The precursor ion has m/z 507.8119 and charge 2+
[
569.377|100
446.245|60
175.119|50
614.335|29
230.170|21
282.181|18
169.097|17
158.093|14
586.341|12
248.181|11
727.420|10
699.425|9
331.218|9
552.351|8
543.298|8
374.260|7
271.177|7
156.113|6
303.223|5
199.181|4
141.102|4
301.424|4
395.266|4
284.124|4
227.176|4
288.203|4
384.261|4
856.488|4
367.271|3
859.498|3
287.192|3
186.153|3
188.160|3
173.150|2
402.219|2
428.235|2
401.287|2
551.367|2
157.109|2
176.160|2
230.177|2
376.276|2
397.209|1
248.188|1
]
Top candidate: (tmt)-TDPALLR
Assignment confidence: confident
Elemental formula: C42[13C]4H80N11[15N]O13 | Calculated monoisotopic mass: 1013.6072 Da | Precursor error: +2.0 ppm | From protein: NAD(+) hydrolase SARM1 (Sarm1, Q6PDS3) | Position in protein: 218-224 | Organism: Mus musculus | Observed mass: 1013.609 Da | Residues whose order the peaks leave open: none
Matched peaks: 175.119 = y1, 288.203 = y2, 401.287 = y3, 569.377 = y5, 331.218 = b1, 446.245 = b2, 543.298 = b3, 614.335 = b4, 727.420 = b5, 157.109 = y1-H2O, 158.093 = y1-NH3, 271.177 = y2-NH3, 384.261 = y3-NH3, 552.351 = y5-NH3, 428.235 = b2-H2O, 303.223 = a1, 586.341 = a4, 699.425 = a5, 141.102 = int(PA-CO), 169.097 = int(PA), 199.181 = int(LL-CO), 227.176 = int(LL), 282.181 = int(PAL), 284.124 = int(DPA), 395.266 = int(PALL), 397.209 = int(DPAL), 230.170 = intact tag

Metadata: The origin of the sample is Mus musculus. Sample conditions: run type: fraction series; material: hippocampus; time: 12 months of age; extract: RIPA-insoluble fraction (8 M urea, 2% SDS); tmt mix: wild type and N40K transgenic; fraction: 35. The proteins were cleaved with trypsin. Setup: Q Exactive HF, HCD.